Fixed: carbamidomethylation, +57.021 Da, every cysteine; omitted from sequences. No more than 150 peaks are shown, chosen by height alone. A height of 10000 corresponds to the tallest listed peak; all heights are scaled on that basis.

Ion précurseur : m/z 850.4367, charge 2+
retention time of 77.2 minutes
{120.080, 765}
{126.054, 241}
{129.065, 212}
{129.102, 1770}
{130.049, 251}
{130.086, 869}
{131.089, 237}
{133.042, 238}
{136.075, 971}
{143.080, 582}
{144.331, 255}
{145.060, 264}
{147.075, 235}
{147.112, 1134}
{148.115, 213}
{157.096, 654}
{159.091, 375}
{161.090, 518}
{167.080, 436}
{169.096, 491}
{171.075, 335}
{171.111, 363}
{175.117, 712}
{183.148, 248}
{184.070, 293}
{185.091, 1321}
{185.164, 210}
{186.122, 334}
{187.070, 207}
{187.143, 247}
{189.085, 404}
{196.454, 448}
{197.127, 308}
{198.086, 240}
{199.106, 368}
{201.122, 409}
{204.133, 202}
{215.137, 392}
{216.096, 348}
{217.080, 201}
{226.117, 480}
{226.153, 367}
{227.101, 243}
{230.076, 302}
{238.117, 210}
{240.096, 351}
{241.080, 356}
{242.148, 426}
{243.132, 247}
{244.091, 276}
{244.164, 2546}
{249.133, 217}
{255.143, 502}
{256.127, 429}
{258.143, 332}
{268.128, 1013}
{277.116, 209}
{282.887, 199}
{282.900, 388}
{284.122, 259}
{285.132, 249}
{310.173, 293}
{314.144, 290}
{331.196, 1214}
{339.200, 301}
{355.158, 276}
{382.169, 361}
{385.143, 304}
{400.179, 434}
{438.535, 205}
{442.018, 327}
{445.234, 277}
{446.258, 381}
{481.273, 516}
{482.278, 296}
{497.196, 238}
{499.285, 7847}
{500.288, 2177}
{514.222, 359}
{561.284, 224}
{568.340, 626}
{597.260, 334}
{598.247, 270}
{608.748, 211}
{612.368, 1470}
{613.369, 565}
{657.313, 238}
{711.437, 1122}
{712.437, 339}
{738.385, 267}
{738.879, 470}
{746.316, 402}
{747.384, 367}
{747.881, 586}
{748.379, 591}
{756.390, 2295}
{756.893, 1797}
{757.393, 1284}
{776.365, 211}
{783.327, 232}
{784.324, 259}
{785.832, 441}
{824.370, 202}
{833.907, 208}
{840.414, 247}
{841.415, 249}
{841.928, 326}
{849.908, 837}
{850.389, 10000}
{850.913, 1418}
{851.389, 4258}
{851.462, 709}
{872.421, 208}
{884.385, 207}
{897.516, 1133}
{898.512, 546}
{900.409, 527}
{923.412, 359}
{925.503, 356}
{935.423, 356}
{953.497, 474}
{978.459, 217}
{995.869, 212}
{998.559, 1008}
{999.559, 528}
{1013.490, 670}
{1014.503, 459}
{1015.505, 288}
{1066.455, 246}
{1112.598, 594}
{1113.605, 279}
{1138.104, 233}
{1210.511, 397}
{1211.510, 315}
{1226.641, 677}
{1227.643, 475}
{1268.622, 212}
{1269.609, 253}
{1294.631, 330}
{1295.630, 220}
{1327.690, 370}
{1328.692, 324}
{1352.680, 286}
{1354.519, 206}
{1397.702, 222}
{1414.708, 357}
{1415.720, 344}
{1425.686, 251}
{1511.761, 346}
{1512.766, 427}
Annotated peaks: 147.112 is y1 +K; 244.164 is y2 +P; 331.196 is y3 +S; 499.285 is y5 +PA; 612.368 is y6 +I; 711.437 is y7 +V; 897.516 is y8 +W; 998.559 is y9 +T; 1112.598 is y10 +N; 1226.641 is y11 +N; 1327.690 is y12 +T; 1414.708 is y13 +S; 1511.761 is y14 +P; 756.390 is y14^2+; 189.085 is b2 +ST; 129.102 is y1-H2O; 130.086 is y1-NH3; 226.153 is y2-H2O; 481.273 is y5-H2O; 1397.702 is y13-NH3; 747.384 is y14-H2O^2+; 747.881 is y14-NH3^2+; 171.075 is b2-H2O; 268.128 is b3-H2O; 355.158 is b4-H2O; 161.090 is a2; 258.143 is a3; 841.415 is p-H2O^2+; 841.928 is p-NH3^2+; 157.096 is int(PS-CO); 167.080 is int(PS-H2O); 169.096 is int(PA); 171.111 is int(TP-CO); 185.091 is int(PS); 198.086 is int(TN-H2O); 199.106 is int(TP); 216.096 is int(TN); 238.117 is int(PAS-H2O); 256.127 is int(PAS); 400.179 is int(PSTN); 514.222 is int(PSTNN); 159.091 is imm(W); 131.089 is y1-NH3 isotope; 148.115 is y1 isotope; 482.278 is y5-H2O isotope; 500.288 is y5 isotope; 613.369 is y6 isotope; 712.437 is y7 isotope; 748.379 is y14-NH3^2+ isotope; 756.893 is y14^2+ isotope; 757.393 is y14^2+ 2nd isotope; 898.512 is y8 isotope; 999.559 is y9 isotope; 1113.605 is y10 isotope; 1227.643 is y11 isotope; 1328.692 is y12 isotope; 1415.720 is y13 isotope; 1512.766 is y14 isotope
Ranking:
1) STPSTNNTWVIPASPK (99%)
Calculated mass: 1698.8577 Da
Mass error: +0.7 ppm
Bonds covered: 13 of 15
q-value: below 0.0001
Species: Sparus aurata
Observed mass: 1698.859 Da
Residues whose order the peaks leave open: S1-T2, P12-A13

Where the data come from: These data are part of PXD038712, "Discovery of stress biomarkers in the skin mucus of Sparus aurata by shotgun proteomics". The biological material was derived from Sparus aurata. Conditions of this sample: material: skin mucus; treatment: hypoxia. Digestion was done with trypsin. Recorded on Q Exactive.